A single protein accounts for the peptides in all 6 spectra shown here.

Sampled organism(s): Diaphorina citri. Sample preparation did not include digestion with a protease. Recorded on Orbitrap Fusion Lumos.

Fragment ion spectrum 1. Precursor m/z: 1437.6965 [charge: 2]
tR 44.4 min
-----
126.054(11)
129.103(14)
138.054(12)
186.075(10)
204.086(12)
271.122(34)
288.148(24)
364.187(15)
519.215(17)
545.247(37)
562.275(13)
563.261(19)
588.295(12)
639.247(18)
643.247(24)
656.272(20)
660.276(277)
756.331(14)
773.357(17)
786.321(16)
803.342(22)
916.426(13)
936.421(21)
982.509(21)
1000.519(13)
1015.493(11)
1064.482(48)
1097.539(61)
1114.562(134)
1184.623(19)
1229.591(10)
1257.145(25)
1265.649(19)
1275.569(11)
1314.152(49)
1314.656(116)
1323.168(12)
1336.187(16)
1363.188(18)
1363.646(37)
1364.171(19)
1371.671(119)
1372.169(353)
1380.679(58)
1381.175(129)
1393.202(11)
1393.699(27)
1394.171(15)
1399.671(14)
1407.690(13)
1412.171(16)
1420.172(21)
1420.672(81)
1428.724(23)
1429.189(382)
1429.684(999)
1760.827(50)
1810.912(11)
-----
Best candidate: MRQEDIYQPNSAVLDVVIFHRDDN
Reliability: 0.99
Also possible: none in contention
Labelled peaks:
y4 519.215
y5 656.272
y6 803.342
y7 916.426
y8 1015.493
y9 1114.562
y10 1229.591
y16 1810.912
y23 2+ 1372.169
b2 288.148
b4 545.247
b5 660.276
b6 773.357
b7 936.421
b8 1064.482
b10 1275.569
b15 1760.827
b22 2+ 1314.152
b23 2+ 1371.671
y5-NH3 639.247
y6-NH3 786.321
y9-NH3 1097.539
b2-NH3 271.122
b5-NH3 643.247
b6-NH3 756.331
precursor-NH3 2+ 1429.189
b22 2+ 13C 1314.656
precursor-NH3 2+ 13C 1429.684

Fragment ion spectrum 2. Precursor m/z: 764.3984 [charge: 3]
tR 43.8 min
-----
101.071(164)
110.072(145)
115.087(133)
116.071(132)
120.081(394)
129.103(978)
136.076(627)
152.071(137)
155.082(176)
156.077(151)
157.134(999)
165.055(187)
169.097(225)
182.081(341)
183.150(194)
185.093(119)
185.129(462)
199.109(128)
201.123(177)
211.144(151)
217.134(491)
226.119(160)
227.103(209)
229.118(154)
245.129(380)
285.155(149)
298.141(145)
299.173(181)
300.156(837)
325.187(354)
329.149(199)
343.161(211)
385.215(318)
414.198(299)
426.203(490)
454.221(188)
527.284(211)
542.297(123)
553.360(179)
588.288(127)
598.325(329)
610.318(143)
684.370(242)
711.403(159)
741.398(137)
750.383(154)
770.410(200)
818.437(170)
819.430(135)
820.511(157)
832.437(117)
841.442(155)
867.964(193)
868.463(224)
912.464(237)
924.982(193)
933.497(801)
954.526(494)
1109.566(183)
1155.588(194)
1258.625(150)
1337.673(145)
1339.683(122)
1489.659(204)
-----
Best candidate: AIDLNAIKDPMGSSKPINPFY
Reliability: 0.99
Also possible: none in contention
Labelled peaks:
y1 182.081
y2 329.149
y3 426.203
y6 750.383
y10 1109.566
b2 185.129
b3 300.156
b5 527.284
b6 598.325
b7 711.403
b9 954.526
b18 2+ 933.497
b17-NH3 2+ 867.964
b18-NH3 2+ 924.982
a2 157.134
int(PI-CO) 183.150
int(ID-CO) 201.123
int(PI) 211.144
int(PF-CO) 217.134
int(ID) 229.118
int(PF) 245.129
int(LNA) 299.173
int(PIN) 325.187
int(DLN) 343.161
int(DLNA) 414.198
immonium F 120.081
immonium Y 136.076
b17-NH3 2+ 13C 868.463

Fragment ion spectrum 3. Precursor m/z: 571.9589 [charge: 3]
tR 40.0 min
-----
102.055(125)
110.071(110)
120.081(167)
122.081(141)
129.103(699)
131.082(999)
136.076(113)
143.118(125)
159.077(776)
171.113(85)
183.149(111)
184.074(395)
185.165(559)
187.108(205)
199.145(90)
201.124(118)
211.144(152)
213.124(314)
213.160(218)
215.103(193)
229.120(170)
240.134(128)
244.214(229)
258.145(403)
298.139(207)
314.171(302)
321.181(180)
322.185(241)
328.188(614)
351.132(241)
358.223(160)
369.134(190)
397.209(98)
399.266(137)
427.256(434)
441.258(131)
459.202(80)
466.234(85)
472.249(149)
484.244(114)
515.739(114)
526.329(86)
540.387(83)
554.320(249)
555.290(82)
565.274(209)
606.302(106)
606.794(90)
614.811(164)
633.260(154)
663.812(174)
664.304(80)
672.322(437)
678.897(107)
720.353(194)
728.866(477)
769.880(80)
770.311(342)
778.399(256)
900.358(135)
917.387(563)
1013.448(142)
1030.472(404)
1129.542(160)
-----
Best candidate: SAVLDVVIFHRDDNN
Reliability: 0.99
Also possible: none in contention
Labelled peaks:
y5 633.260
y7 917.387
y7 2+ 459.202
y8 1030.472
y8 2+ 515.739
y9 1129.542
y9 2+ 565.274
y10 2+ 614.811
y11 2+ 672.322
y12 2+ 728.866
y13 2+ 778.399
b2 159.077
b3 258.145
y7-NH3 900.358
y8-NH3 1013.448
y11-NH3 2+ 663.812
y12-NH3 2+ 720.353
y13-NH3 2+ 769.880
b3-H2O 240.134
a2 131.082
int(AV-CO) 143.118
int(AV) 171.113
int(VL-CO) 185.165
int(DV-CO) 187.108
int(VV) 199.145
int(LD-CO) 201.124
int(VL) 213.160
int(DV) 215.103
int(LD) 229.120
int(DVV) 314.171
int(VLD) 328.188
int(VLDV) 427.256
int(IFHR) 554.320
immonium H 110.071
immonium F 120.081

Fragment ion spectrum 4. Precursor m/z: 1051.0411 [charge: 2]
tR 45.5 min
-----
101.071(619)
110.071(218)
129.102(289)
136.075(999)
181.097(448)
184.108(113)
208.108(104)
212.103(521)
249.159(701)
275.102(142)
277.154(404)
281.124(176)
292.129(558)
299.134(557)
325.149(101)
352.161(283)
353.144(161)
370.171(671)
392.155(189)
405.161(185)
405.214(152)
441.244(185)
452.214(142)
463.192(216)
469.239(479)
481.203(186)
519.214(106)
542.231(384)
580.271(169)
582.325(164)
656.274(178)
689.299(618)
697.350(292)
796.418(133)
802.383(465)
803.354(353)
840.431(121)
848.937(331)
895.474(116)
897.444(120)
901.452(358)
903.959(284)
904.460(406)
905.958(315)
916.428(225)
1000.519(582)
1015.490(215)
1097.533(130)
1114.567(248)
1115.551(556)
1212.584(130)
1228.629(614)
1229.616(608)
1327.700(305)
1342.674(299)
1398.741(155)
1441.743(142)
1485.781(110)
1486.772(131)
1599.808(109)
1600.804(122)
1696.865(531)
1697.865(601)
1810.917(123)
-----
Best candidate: IYQPNSAVLDVVIFHRDD
Reliability: 0.99
Also possible: none in contention
Labelled peaks:
y4 542.231
y5 689.299
y6 802.383
y7 901.452
y8 1000.519
y9 1115.551
y10 1228.629
y11 1327.700
y12 1398.741
y13 1485.781
y14 1599.808
y15 1696.865
y15 2+ 848.937
b2 277.154
b3 405.214
y9-H2O 1097.533
y16-H2O 2+ 903.959
y16-NH3 2+ 904.460
a2 249.159
int(PN-CO) 184.108
int(PN) 212.103
int(PNS-H2O) 281.124
int(YQ) 292.129
int(PNS) 299.134
int(PNSA) 370.171
int(PNSAV) 469.239
int(PNSAVL) 582.325
immonium Q 101.071
immonium H 110.071
immonium Y 136.075
y13 13C 1486.772
y14 13C 1600.804
y15 13C 1697.865

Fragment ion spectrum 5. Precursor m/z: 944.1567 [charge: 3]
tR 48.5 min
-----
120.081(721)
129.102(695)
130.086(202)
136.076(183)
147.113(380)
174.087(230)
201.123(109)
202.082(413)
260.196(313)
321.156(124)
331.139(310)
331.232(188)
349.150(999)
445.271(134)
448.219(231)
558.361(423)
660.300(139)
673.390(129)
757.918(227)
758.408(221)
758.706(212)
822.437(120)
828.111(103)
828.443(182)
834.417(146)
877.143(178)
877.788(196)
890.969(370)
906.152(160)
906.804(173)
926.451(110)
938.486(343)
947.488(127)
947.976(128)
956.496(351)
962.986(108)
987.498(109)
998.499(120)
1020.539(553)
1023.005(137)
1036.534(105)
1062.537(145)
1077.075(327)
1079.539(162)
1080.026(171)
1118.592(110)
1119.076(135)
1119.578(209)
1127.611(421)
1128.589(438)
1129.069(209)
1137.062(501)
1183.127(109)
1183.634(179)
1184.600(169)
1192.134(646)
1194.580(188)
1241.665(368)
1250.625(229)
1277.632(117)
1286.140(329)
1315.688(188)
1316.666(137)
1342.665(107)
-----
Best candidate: NSFVETIKMHEQRIMEAIDLNAIK
Reliability: 0.99
Also possible: none in contention
Labelled peaks:
y1 147.113
y2 260.196
y3 331.232
y4 445.271
y5 558.361
y6 673.390
y13 2+ 757.918
y14 2+ 822.437
y15 2+ 890.969
y16 2+ 956.496
y17 2+ 1020.539
y18 2+ 1077.075
y19 2+ 1127.611
y20 2+ 1192.134
y21 2+ 1241.665
y21 3+ 828.111
b2 202.082
b3 349.150
b4 448.219
b16 2+ 987.498
b17 2+ 1023.005
b18 2+ 1079.539
b19 2+ 1137.062
b21 2+ 1250.625
b22 2+ 1286.140
b23 2+ 1342.665
y1-H2O 129.102
y1-NH3 130.086
y16-H2O 2+ 947.488
y16-NH3 2+ 947.976
y19-H2O 2+ 1118.592
y19-NH3 2+ 1119.076
y20-H2O 2+ 1183.127
y20-NH3 2+ 1183.634
b3-H2O 331.139
b6-H2O 660.300
b20-H2O 2+ 1184.600
b22-NH3 2+ 1277.632
a2 174.087
a3 321.156
precursor-NH3 3+ 938.486
immonium F 120.081
y21 3+ 13C 828.443
y19-NH3 2+ 13C 1119.578

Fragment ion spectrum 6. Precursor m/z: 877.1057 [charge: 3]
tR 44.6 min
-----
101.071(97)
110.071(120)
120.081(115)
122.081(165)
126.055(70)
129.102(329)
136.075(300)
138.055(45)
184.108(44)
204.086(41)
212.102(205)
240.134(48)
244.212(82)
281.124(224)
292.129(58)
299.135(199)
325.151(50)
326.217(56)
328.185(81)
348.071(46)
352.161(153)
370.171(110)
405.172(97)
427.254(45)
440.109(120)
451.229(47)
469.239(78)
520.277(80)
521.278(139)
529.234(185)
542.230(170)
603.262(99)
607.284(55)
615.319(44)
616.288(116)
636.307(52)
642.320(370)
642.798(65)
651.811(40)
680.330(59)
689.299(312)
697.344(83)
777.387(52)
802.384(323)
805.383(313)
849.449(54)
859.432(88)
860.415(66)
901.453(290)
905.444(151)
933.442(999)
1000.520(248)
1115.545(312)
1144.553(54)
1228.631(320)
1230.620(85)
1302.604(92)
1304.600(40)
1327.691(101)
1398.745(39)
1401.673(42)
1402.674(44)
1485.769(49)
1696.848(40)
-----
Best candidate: RQEDIYQPNSAVLDVVIFHRDD
Reliability: 0.99
Also possible: none in contention
Labelled peaks:
y3 405.172
y4 542.230
y5 689.299
y6 802.384
y7 901.453
y7 2+ 451.229
y8 1000.520
y9 1115.545
y10 1228.631
y11 1327.691
y12 1398.745
y13 1485.769
b4 529.234
b5 642.320
b6 805.383
b7 933.442
b10 2+ 616.288
b11 1302.604
b11 2+ 651.811
b12 1401.673
b10-H2O 2+ 607.284
b11-H2O 2+ 642.798
a6 777.387
a7 905.444
int(PN-CO) 184.108
int(PN) 212.102
int(PNS-H2O) 281.124
int(YQ) 292.129
int(PNS) 299.135
int(VLD) 328.185
int(PNSA) 370.171
int(VLDV) 427.254
int(PNSAV) 469.239
immonium Q 101.071
immonium H 110.071
immonium F 120.081
immonium Y 136.075
b12 13C 1402.674

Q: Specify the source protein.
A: Allergen Cr-PI (LOC103514781, A0A1S4EI64).

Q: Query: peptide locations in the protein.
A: NSFVETIKMHEQRIMEAIDLNAIK (450-473), AIDLNAIKDPMGSSKPINPFY (466-486), MRQEDIYQPNSAVLDVVIFHRDDN (990-1013), RQEDIYQPNSAVLDVVIFHRDD (991-1012), IYQPNSAVLDVVIFHRDD (995-1012), SAVLDVVIFHRDDNN (1000-1014).

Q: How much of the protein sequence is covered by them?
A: Coverage 6% (62/1078 residues).